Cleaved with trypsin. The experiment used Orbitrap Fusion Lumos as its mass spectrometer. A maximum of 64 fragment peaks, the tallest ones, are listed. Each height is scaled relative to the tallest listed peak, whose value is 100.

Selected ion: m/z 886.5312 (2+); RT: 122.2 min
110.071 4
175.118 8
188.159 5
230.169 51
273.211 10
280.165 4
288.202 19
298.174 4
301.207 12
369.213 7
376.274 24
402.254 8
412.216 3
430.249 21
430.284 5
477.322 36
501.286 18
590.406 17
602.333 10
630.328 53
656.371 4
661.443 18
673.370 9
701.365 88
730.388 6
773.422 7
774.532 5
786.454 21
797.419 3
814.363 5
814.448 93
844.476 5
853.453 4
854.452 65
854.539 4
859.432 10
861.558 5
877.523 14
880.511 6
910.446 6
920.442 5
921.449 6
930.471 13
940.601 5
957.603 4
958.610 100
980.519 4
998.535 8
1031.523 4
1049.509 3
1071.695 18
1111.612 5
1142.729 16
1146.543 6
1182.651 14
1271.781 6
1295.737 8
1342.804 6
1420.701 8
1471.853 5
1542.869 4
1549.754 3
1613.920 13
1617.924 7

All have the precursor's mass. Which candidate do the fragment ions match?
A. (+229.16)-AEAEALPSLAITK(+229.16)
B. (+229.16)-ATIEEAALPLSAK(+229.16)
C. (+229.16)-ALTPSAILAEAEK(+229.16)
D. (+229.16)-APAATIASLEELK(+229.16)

Result: A, (+229.16)-AEAEALPSLAITK(+229.16). Ion matches (b and y): 22 for A, 6 for B, 3 for C and 3 for D.

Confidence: secure
Peaks accounted for: 376.274 (y1) | 477.322 (y2) | 590.406 (y3) | 661.443 (y4) | 774.532 (y5) | 861.558 (y6) | 958.610 (y7) | 1071.695 (y8) | 1142.729 (y9) | 1271.781 (y10) | 1342.804 (y11) | 1471.853 (y12) | 301.207 (b1) | 430.249 (b2) | 501.286 (b3) | 630.328 (b4) | 701.365 (b5) | 814.448 (b6) | 998.535 (b8) | 1111.612 (b9) | 1182.651 (b10) | 1295.737 (b11) | 940.601 (y7-H2O) | 980.519 (b8-H2O) | 273.211 (a1) | 402.254 (a2) | 602.333 (a4) | 673.370 (a5) | 786.454 (a6) | 877.523 (precursor-H2O²⁺) | 280.165 (int. LPS-H2O) | 298.174 (int. LPS) | 369.213 (int. ALPS) | 230.169 (cleaved tag)